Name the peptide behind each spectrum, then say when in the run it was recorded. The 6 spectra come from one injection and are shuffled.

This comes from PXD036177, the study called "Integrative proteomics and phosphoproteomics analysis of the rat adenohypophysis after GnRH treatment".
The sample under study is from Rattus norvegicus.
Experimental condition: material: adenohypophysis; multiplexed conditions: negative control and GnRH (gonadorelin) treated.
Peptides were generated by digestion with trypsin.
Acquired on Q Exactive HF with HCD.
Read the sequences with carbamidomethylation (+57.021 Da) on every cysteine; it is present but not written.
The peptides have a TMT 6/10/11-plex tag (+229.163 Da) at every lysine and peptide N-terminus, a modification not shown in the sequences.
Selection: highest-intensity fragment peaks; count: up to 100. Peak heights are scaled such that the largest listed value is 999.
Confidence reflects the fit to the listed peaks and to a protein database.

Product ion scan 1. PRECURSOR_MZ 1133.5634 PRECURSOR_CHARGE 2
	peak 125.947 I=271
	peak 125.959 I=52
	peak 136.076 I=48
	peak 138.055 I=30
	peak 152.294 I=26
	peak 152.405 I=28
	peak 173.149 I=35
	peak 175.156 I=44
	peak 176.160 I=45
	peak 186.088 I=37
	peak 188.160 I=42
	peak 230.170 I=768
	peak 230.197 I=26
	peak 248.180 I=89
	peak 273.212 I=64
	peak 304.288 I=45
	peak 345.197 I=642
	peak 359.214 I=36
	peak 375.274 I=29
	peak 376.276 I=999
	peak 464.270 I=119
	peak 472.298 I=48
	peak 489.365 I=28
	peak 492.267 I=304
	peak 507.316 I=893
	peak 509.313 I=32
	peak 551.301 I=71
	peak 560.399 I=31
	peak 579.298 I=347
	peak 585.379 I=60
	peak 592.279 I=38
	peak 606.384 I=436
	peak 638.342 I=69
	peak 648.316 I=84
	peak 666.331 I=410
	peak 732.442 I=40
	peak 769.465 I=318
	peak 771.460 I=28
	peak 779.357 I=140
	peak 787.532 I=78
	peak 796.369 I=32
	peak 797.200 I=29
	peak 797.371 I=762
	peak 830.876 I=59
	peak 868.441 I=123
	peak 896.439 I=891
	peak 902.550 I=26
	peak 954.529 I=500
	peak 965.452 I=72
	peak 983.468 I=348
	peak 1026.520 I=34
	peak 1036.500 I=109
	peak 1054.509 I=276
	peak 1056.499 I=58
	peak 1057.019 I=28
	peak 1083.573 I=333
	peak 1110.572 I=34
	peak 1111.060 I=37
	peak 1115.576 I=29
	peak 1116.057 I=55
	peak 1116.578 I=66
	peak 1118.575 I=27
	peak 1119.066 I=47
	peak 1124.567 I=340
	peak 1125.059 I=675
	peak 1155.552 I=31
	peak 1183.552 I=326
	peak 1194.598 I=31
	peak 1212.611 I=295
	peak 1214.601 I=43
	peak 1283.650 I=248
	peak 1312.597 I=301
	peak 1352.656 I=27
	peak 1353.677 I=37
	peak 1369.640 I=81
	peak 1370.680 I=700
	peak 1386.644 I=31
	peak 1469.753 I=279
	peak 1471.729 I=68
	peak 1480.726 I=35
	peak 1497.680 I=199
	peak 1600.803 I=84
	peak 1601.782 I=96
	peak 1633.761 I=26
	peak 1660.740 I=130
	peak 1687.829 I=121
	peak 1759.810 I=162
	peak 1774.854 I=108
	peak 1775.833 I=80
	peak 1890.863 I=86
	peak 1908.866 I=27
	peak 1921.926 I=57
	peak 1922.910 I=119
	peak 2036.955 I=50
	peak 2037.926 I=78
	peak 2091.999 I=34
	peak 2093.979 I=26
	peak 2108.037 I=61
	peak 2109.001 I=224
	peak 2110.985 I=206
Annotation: {"y1 +K": 376.276, "y2 +M": 507.316, "y3 +V": 606.384, "y6 +GQY": 954.529, "y7 +E": 1083.573, "y8 +E": 1212.611, "y9 +A": 1283.650, "y10 +S": 1370.680, "y11 +V": 1469.753, "y12 +M": 1600.803, "y13 +S": 1687.829, "y14 +S": 1774.854, "y15 +F": 1921.926, "b1 +D": 345.197, "b2 +F": 492.267, "b3 +S": 579.298, "b4 +S": 666.331, "b5 +M": 797.371, "b6 +V": 896.439, "b7 +S": 983.468, "b8 +A": 1054.509, "b9 +E": 1183.552, "b10 +E": 1312.597, "b12 +GQ": 1497.680, "b13 +Y": 1660.740, "b14 +V": 1759.810, "b15 +M": 1890.863, "y8-H2O": 1194.598, "b4-H2O": 648.316, "b5-H2O": 779.357, "b7-H2O": 965.452, "b8-H2O": 1036.500, "a2": 464.270, "a3": 551.301, "a6": 868.441, "a8": 1026.520, "a9": 1155.552, "prec-H2O++": 1124.567, "prec-NH3++": 1125.059, "internal-GQ": 186.088, "Imm-Y": 136.076, "whole tag": 230.170}
Peptide call: DFSSMVSAEEGQYVMK
Match confidence: confident, 99%
Recorded at 46.9 min

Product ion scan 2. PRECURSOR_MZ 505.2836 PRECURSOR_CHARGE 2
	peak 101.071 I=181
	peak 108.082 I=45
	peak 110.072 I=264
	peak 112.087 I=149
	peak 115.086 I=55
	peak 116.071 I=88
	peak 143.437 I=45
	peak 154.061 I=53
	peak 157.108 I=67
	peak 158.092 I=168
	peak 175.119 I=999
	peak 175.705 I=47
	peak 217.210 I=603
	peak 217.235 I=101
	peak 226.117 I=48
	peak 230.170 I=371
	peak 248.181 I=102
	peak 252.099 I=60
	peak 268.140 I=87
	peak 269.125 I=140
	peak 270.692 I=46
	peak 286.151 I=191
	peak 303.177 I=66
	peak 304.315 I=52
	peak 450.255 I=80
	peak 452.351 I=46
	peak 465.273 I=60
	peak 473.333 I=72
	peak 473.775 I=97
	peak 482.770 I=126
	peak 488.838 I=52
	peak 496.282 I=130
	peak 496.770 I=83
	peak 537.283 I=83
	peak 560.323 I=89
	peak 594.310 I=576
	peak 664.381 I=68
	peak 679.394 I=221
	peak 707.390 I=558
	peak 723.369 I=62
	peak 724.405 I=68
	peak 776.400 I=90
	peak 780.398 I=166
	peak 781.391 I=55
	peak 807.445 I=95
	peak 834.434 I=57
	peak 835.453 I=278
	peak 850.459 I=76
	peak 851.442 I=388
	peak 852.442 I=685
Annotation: {"y1 +R": 175.119, "y2 +Q": 303.177, "y5 +SGL": 560.323, "y6 +Y": 723.369, "b2 +GY": 450.255, "b3 +S": 537.283, "b4 +G": 594.310, "b5 +L": 707.390, "b6 +Q": 835.453, "y1-H2O": 157.108, "y1-NH3": 158.092, "y2-NH3": 286.151, "a5": 679.394, "prec-H2O++": 496.282, "prec-NH3++": 496.770, "Imm-Q": 101.071, "Imm-R-NH3": 112.087, "whole tag": 230.170}
Peptide call: GYSGLQR
Match confidence: fairly confident, 90%
Recorded at 16.3 min

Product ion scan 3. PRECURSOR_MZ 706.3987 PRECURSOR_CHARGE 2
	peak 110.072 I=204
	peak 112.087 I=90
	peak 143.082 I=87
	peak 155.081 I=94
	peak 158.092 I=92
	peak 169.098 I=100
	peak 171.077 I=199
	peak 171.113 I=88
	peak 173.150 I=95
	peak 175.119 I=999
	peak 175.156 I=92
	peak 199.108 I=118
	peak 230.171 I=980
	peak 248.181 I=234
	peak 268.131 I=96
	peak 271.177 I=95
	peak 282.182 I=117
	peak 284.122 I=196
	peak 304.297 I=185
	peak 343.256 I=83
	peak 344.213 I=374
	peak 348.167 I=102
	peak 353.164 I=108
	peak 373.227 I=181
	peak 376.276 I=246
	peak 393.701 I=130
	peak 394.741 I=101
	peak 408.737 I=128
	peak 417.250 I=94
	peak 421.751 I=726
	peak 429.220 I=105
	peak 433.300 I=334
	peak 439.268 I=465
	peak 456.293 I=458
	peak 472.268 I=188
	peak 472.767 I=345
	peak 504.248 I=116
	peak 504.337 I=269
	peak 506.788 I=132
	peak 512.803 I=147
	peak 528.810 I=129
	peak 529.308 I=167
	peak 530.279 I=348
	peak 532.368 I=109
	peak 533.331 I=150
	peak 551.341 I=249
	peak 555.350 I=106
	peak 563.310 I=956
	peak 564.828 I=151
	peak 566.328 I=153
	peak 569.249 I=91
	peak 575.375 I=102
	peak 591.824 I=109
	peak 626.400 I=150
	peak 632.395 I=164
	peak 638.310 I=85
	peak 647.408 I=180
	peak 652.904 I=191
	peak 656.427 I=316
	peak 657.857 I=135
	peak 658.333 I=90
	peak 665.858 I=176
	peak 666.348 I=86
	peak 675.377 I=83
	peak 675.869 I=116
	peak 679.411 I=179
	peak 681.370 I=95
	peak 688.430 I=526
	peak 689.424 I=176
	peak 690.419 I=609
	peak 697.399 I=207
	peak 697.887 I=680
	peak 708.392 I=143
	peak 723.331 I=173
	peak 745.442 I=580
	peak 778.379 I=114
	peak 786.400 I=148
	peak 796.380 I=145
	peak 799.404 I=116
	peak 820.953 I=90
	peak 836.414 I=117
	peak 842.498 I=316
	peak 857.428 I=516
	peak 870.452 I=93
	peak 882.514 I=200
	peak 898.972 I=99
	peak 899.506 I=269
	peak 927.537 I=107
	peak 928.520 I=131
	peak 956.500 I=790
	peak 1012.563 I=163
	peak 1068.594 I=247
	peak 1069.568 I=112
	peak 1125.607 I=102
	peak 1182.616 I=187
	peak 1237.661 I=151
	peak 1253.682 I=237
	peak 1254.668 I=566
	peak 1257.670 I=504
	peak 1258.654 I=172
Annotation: {"y1 +R": 175.119, "y4 +PAL": 456.293, "y6 +AV": 626.400, "y8 +QQ": 882.514, "y10 +GE": 1068.594, "b1 +N": 344.213, "b3 +GE": 530.279, "b4 +Q": 658.333, "b5 +Q": 786.400, "b6 +A": 857.428, "b7 +V": 956.500, "b10 +PAL": 1237.661, "y1-NH3": 158.092, "y2-NH3": 271.177, "y4-NH3": 439.268, "prec-H2O++": 697.399, "prec-NH3++": 697.887, "internal-PAL": 282.182, "Imm-R-NH3": 112.087, "whole tag": 230.171}
Peptide call: NGEQQAVPALR
Match confidence: confident, 99%
Recorded at 23.1 min

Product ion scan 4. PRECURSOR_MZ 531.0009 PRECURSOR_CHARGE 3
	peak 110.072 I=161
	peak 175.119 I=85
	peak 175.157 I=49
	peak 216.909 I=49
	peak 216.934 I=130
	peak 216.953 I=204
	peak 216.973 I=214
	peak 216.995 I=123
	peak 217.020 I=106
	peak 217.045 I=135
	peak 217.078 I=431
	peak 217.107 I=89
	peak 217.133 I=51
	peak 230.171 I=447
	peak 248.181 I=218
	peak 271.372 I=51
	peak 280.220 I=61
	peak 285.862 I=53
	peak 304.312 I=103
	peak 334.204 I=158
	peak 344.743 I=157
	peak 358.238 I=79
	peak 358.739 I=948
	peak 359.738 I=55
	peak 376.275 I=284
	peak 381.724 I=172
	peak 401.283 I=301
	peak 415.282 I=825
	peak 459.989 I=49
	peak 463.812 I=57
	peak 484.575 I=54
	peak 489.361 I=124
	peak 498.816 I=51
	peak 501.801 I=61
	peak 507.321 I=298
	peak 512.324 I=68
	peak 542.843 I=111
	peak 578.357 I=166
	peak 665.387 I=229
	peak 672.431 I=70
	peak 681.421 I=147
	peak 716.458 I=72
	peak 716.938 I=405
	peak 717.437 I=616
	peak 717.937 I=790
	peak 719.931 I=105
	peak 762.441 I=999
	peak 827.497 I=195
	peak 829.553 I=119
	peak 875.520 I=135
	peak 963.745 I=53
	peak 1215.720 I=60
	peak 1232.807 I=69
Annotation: {"y1 +K": 376.275, "y2 +M": 507.321, "y3 +A": 578.357, "y4 +S": 665.387, "y5 +P": 762.441, "y5++": 381.724, "y6 +L": 875.520, "b2++ +KE": 358.739, "b3 +L": 829.553, "b3++": 415.282, "b4++ +P": 463.812, "b6++ +SA": 542.843, "b7 +M": 1215.720, "b5-NH3++": 498.816, "whole tag": 230.171}
Peptide call: KELPSAMK
Match confidence: confident, 99%
Recorded at 29.1 min

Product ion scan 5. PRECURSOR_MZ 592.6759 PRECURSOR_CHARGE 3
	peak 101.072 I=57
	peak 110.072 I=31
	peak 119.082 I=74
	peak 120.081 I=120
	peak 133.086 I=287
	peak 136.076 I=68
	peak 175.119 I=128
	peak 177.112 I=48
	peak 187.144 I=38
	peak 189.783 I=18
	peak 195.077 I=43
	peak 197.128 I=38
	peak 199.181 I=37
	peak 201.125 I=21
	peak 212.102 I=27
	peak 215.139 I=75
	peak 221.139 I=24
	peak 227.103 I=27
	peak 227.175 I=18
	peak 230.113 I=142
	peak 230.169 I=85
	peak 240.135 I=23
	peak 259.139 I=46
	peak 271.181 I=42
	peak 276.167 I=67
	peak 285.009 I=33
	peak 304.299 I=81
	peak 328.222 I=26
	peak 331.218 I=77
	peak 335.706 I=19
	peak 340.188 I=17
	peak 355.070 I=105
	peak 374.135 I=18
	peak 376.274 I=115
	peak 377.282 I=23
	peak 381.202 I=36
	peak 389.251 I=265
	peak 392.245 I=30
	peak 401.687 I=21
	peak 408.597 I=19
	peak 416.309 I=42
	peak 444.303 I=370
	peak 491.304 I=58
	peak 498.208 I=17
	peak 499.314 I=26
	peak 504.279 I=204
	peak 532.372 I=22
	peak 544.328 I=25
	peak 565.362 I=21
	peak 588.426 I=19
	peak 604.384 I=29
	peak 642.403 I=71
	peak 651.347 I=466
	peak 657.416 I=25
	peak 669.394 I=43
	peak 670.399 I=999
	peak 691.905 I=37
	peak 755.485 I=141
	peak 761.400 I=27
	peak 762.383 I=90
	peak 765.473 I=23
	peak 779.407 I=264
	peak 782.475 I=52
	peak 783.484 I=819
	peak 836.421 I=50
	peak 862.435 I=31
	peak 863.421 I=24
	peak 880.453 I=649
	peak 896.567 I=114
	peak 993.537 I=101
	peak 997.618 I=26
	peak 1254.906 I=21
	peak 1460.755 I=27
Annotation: {"y1 +R": 175.119, "y2 +T": 276.167, "y3 +L": 389.251, "y4 +D": 504.279, "y5 +F": 651.347, "y6 +Q": 779.407, "y7 +T": 880.453, "y8 +I": 993.537, "b1 +T": 331.218, "b2 +L": 444.303, "b4 +PE": 670.399, "b5 +L": 783.484, "b6 +I": 896.567, "b7 +T": 997.618, "y2-NH3": 259.139, "y6-H2O": 761.400, "y6-NH3": 762.383, "y6-H2O++": 381.202, "y7-H2O": 862.435, "y7-NH3": 863.421, "b5-H2O": 765.473, "a2": 416.309, "a4": 642.403, "a5": 755.485, "internal-IT-CO": 187.144, "internal-IT-H2O": 197.128, "internal-LI-CO": 199.181, "internal-TQ-H2O": 212.102, "internal-IT": 215.139, "internal-PE": 227.103, "internal-LI": 227.175, "internal-TQ": 230.113, "internal-LIT": 328.222, "internal-LPE": 340.188, "Imm-Q": 101.072, "Imm-F": 120.081, "whole tag": 230.169}
Peptide call: TLPELITQFDLTR
Match confidence: confident, 99%
Recorded at 52.6 min

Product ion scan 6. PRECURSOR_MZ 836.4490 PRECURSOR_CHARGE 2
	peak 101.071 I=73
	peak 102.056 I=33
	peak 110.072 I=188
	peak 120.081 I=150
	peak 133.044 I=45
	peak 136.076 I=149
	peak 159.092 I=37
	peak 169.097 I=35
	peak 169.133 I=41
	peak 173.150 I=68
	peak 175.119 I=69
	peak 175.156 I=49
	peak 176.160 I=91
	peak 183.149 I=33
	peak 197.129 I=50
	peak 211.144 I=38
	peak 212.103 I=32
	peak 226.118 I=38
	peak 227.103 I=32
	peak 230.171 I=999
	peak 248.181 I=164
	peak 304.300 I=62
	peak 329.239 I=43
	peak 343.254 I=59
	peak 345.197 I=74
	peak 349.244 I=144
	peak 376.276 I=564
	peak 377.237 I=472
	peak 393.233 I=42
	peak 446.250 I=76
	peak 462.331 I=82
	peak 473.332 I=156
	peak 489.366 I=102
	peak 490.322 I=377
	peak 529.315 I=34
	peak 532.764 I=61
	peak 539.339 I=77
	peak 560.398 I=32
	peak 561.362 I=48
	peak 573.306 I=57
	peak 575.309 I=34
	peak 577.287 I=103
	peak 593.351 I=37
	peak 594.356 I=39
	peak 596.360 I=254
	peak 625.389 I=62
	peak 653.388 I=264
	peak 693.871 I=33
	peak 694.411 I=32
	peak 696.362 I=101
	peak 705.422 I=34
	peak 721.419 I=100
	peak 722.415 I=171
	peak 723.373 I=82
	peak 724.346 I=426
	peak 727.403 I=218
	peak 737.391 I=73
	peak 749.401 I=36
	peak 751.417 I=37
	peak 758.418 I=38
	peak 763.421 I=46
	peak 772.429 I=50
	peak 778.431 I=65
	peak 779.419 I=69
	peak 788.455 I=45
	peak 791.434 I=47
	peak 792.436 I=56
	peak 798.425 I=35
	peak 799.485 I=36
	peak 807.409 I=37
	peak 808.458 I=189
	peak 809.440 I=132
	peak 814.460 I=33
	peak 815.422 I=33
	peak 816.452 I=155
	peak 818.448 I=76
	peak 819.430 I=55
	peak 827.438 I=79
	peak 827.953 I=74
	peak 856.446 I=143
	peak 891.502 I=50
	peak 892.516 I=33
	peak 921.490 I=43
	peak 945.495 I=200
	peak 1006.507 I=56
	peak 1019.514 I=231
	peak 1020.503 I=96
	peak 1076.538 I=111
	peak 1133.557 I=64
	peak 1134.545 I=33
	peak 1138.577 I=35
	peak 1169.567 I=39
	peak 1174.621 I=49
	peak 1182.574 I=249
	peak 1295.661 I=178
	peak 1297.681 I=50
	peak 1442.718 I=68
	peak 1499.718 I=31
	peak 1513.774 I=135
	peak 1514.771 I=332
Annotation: {"y1 +K": 376.276, "y2 +Y": 539.339, "y3 +G": 596.360, "y4 +M": 727.403, "y5 +E": 856.446, "y6 +Y": 1019.514, "y7 +Y": 1182.574, "y8 +L": 1295.661, "b1 +F": 377.237, "b2 +L": 490.322, "b3 +Y": 653.388, "b4 +Y": 816.452, "b5 +E": 945.495, "b6 +M": 1076.538, "b7 +G": 1133.557, "a1": 349.244, "a2": 462.331, "a3": 625.389, "a4": 788.455, "prec-H2O++": 827.438, "Imm-E": 102.056, "Imm-F": 120.081, "Imm-Y": 136.076, "whole tag": 230.171}
Peptide call: FLYYEMGYK
Match confidence: confident, 99%
Recorded at 48.1 min